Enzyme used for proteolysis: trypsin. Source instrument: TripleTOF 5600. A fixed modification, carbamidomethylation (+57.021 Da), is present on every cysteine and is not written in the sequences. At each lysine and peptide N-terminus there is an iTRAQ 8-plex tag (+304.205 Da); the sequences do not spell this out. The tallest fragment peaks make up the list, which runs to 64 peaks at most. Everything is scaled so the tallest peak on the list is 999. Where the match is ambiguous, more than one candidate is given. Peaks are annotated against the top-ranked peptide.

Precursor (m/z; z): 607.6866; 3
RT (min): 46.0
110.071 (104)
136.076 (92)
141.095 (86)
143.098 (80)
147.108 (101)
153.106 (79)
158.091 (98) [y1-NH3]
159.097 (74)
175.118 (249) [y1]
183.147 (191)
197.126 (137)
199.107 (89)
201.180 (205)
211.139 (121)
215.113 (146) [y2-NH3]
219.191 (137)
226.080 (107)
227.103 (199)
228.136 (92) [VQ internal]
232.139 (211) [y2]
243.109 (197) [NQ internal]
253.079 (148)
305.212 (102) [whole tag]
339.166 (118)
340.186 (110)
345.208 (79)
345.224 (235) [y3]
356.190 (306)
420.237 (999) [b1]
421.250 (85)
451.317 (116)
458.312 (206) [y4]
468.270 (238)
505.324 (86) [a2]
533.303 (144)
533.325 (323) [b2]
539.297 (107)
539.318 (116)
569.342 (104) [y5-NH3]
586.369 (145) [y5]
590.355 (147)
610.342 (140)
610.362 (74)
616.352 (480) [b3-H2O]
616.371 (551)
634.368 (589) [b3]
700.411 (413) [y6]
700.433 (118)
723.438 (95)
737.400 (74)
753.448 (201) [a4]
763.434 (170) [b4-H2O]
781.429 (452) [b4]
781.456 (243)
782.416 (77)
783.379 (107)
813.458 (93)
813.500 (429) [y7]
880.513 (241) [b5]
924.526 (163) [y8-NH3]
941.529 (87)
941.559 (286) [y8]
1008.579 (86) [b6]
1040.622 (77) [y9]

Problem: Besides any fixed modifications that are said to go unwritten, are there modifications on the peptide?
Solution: Negative.

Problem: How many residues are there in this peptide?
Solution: The peptide has 13 residues.

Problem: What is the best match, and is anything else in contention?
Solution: DLTFVQLNQLIGR
Assignment confidence: almost certain

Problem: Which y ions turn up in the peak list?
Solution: y1, y2, y3, y4, y5, y6, y7, y8 and y9.